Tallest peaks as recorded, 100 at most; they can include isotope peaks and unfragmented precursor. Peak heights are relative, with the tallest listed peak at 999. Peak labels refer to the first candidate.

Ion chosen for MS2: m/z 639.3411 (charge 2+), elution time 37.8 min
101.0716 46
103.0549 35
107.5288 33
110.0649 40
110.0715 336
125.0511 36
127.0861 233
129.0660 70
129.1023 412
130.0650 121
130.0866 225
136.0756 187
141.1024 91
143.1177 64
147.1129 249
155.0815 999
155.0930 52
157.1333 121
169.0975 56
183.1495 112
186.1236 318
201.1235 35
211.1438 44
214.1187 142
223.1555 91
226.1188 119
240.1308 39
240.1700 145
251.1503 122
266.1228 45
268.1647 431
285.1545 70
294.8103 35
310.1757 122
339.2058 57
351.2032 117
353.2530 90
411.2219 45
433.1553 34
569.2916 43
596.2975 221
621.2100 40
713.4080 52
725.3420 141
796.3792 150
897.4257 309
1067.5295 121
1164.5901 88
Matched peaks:
  147.1129 y_1
  310.1757 y_2
  411.2219 y_3
  596.2975 y_5
  725.3420 y_6
  796.3792 y_7
  897.4257 y_8
  1067.5295 y_10
  1164.5901 y_11
  211.1438 b_2
  268.1647 b_3
  129.1023 y_1-18
  130.0866 y_1-17
  183.1495 a_2
  240.1700 a_3
  569.2916 PGITAE internal
  101.0716 immonium Q
  136.0756 immonium Y
Top candidate: IPGITAEGQTYK
Probability correct: 0.99
Monoisotopic mass: 1276.6663 Da | Precursor error: +1.0 ppm | Intensity explained: 46% | Source protein: Imidazole glycerol phosphate synthase subunit HisH (hisH, A0A0B6AUS4) | Residues: 108-119 | Organism: Priestia megaterium | Measured neutral mass: 1276.668 Da

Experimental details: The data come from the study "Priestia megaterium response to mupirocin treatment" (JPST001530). Source species: Priestia megaterium NBRC 15308 = ATCC 14581. Proteins were proteolysed with trypsin. Data acquired on Q Exactive.